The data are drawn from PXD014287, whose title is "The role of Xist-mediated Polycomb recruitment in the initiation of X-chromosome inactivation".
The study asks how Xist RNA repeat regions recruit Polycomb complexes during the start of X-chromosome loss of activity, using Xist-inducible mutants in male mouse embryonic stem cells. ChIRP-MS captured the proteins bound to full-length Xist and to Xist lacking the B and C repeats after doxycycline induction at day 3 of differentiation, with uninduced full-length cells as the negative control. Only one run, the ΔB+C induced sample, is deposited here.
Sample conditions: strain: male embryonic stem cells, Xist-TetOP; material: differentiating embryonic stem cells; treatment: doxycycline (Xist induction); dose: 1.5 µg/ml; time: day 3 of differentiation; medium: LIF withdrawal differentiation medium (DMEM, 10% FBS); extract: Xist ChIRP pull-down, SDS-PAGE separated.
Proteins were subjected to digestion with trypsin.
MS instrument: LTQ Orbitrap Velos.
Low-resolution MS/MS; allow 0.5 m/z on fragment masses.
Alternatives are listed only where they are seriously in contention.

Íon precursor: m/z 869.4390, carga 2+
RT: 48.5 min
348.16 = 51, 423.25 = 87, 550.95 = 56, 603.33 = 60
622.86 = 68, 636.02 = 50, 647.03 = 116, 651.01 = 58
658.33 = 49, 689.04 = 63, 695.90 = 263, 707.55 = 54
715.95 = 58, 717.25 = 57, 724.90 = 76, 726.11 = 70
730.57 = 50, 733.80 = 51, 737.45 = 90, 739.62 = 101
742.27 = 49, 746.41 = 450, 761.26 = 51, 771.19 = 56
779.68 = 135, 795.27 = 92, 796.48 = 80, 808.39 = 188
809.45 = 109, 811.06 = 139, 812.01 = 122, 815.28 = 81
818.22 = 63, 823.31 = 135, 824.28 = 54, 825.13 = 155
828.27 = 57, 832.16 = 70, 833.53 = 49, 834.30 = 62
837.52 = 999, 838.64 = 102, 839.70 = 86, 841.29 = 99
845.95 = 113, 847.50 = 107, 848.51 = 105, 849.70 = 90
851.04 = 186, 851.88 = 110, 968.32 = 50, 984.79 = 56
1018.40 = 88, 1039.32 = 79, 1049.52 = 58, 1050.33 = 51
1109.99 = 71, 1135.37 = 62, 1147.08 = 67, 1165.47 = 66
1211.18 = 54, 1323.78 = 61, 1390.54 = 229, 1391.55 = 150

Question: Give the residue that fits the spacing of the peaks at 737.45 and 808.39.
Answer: The peaks are 70.94 apart, matching alanine (A) with residue mass 71.04.

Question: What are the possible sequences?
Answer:
* M[+15.9949]VTPEDLKANAEYIK, near certain

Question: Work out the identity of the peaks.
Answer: 423.25 y3, 737.45 y6, 808.39 y7, 1049.52 y9, 1390.54 y12, 695.90 y12^2, 746.41 y13^2, 348.16 b3, 809.45 y7+i, 1391.55 y12+i

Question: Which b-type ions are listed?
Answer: b3.

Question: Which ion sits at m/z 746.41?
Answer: You are looking at y13^2 at m/z 746.41, which corresponds to the last 13 residues (TPEDLKANAEYIK), charge 2+.

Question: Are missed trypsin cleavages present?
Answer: 1, on the C-terminal side of K8.

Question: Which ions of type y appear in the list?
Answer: y3, y6, y7, y9, y12 and y13.